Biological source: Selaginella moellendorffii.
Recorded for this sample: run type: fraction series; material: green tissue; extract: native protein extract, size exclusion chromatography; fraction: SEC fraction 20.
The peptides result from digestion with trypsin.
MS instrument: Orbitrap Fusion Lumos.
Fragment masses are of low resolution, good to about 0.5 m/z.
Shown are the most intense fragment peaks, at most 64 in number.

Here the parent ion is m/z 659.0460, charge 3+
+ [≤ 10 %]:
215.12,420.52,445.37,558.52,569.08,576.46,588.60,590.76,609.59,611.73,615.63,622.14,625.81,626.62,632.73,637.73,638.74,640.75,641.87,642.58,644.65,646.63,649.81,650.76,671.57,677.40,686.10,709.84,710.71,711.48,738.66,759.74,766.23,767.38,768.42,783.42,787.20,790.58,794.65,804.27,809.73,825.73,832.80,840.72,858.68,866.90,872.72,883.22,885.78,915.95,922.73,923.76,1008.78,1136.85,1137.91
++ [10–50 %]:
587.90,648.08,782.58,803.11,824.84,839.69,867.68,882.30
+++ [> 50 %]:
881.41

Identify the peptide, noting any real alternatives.
* TLLDDISHLKPALLPSNK, high, 99%

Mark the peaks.
215.12 is b2; 445.37 is y4; 587.90 is y16 3+; 609.59 is y11 2+; 824.84 is y15 2+; 839.69 is y8; 840.72 is y8 isotope; 881.41 is y16 2+

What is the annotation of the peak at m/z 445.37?
Peak at m/z 445.37, assigned y4: the last 4 residues (PSNK), charge 1+.

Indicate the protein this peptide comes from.
long-chain-alcohol oxidase (SELMODRAFT_116855, D8SH84), residues 117 to 134 (shared; other genes: 2).

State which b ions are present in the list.
b2.

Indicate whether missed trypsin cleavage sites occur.
No.